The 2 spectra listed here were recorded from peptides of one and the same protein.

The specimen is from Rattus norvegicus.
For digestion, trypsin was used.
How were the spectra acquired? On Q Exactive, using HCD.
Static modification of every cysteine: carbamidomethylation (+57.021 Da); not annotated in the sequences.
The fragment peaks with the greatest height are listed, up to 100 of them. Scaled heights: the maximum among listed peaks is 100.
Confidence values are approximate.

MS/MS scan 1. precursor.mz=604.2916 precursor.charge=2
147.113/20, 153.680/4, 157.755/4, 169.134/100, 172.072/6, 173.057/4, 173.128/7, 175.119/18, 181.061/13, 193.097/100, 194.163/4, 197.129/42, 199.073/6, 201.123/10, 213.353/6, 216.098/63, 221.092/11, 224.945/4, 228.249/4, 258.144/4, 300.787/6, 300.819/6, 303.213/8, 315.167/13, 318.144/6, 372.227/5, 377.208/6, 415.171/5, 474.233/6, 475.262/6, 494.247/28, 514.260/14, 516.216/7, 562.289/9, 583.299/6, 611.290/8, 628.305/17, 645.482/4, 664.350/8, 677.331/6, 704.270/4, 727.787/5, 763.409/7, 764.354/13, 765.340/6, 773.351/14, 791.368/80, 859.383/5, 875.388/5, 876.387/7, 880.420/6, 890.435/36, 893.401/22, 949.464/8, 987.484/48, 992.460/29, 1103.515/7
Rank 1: GYPVYNHTEK
Est. probability: 0.99
Runners-up: nothing close
Fragment matches: 147.113 -> y1; 169.134 -> internal PV-CO; 193.097 -> a2; 197.129 -> internal PV; 221.092 -> b2; 258.144 -> y2-H2O; 318.144 -> b3; 415.171 -> internal YNH; 474.233 -> internal PVYN; 494.247 -> y8 2+; 514.260 -> y4; 516.216 -> internal YNHT; 611.290 -> internal PVYNH; 628.305 -> y5; 773.351 -> y6-H2O; 791.368 -> y6; 890.435 -> y7; 987.484 -> y8

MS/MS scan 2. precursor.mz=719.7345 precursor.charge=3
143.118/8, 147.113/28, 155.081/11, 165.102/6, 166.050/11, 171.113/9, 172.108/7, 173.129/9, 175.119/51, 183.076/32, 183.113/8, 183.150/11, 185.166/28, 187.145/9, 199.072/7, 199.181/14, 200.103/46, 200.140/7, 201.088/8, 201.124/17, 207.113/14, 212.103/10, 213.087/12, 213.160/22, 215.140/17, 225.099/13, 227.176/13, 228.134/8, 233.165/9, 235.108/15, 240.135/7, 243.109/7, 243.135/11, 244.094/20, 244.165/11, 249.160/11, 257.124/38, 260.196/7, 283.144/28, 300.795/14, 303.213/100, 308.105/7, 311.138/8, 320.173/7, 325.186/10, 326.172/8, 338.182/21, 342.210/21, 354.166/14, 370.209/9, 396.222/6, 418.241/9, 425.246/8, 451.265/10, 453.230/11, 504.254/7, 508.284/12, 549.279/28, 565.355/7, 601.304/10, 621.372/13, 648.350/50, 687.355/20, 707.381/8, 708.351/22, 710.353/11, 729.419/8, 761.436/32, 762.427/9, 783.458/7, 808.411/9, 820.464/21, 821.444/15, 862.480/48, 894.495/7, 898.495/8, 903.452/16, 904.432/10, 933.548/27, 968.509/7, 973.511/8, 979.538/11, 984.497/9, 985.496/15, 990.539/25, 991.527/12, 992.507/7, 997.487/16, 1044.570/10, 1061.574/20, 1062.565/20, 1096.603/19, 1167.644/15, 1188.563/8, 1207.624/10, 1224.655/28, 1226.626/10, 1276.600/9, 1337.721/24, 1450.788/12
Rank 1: AQGLISHIIYAQTLVMDKR
Est. probability: 0.99
Runners-up: nothing close
Fragment matches: 143.118 -> internal GL-CO; 171.113 -> internal GL; 172.108 -> a2; 173.129 -> internal IS-CO; 175.119 -> y1; 183.076 -> b2-NH3; 183.113 -> internal IS-H2O; 185.166 -> internal LV-CO; 187.145 -> internal TL-CO; 199.181 -> internal LI-CO; 200.103 -> b2; 201.124 -> internal IS; 207.113 -> internal YA-CO; 213.160 -> internal LV; 215.140 -> internal TL; 225.099 -> internal SH; 227.176 -> internal LI; 235.108 -> internal YA; 257.124 -> b3; 303.213 -> y2; 320.173 -> internal ISH-H2O; 338.182 -> internal ISH; 370.209 -> b4; 418.241 -> y3; 451.265 -> internal LISH; 549.279 -> y4; 648.350 -> y5; 707.381 -> b7; 761.436 -> y6; 820.464 -> b8; 862.480 -> y7; 894.495 -> y15 2+; 933.548 -> b9; 973.511 -> y8-NH3; 979.538 -> y17 2+; 990.539 -> y8; 1061.574 -> y9; 1096.603 -> b10; 1167.644 -> b11; 1207.624 -> y10-NH3; 1224.655 -> y10; 1337.721 -> y11; 1450.788 -> y12

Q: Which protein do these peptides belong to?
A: Glycine N-acyltransferase-like protein (Glyatl1, B1H250).

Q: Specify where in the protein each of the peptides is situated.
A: AQGLISHIIYAQTLVMDKR (239-257), GYPVYNHTEK (258-267).

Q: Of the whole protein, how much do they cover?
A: The sequence coverage is 29 of 296 residues, equal to 10%.